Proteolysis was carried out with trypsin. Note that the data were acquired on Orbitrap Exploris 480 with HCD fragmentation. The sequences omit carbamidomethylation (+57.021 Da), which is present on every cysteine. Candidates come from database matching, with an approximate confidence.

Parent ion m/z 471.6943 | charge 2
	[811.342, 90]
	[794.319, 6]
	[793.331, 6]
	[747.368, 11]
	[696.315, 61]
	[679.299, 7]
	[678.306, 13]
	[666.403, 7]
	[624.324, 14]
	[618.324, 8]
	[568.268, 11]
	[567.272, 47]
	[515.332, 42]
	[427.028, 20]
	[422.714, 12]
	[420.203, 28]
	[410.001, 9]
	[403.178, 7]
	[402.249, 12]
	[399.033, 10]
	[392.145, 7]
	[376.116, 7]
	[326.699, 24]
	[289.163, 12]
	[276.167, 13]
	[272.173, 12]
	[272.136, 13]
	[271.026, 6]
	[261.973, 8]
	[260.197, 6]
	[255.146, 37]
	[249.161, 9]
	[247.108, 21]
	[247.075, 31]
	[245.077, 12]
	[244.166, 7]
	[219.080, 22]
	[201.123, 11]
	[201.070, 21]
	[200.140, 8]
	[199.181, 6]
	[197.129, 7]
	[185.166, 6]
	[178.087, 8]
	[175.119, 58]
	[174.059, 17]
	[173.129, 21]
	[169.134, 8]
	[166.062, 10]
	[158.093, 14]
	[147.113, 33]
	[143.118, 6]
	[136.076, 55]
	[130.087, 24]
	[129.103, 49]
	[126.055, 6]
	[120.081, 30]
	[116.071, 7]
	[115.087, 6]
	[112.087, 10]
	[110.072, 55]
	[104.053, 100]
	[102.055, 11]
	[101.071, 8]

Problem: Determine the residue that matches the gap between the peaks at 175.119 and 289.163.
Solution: The distance between the peaks is 114.044, which fits the residue mass of asparagine (N), 114.043.

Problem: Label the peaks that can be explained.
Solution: 175.119 -> y1; 289.163 -> y2; 420.203 -> y3; 567.272 -> y4; 696.315 -> y5; 811.342 -> y6; 247.075 -> b2; 376.116 -> b3; 158.093 -> y1-NH3; 272.136 -> y2-NH3; 403.178 -> y3-NH3; 678.306 -> y5-H2O; 793.331 -> y6-H2O; 794.319 -> y6-NH3; 219.080 -> a2; 245.077 -> internal-DE; 392.145 -> internal-DEF; 102.055 -> imm. E; 104.053 -> imm. M; 112.087 -> imm. R-NH3; 120.081 -> imm. F

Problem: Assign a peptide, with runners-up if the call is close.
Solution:
* MDEFMNR, secure

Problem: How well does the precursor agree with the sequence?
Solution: Against the calculated m/z of 471.6940, the error is +0.6 ppm.

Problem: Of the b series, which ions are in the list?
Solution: b2 and b3.

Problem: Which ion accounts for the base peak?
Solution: m/z 104.053 is identified as imm. M, representing the immonium ion of methionine.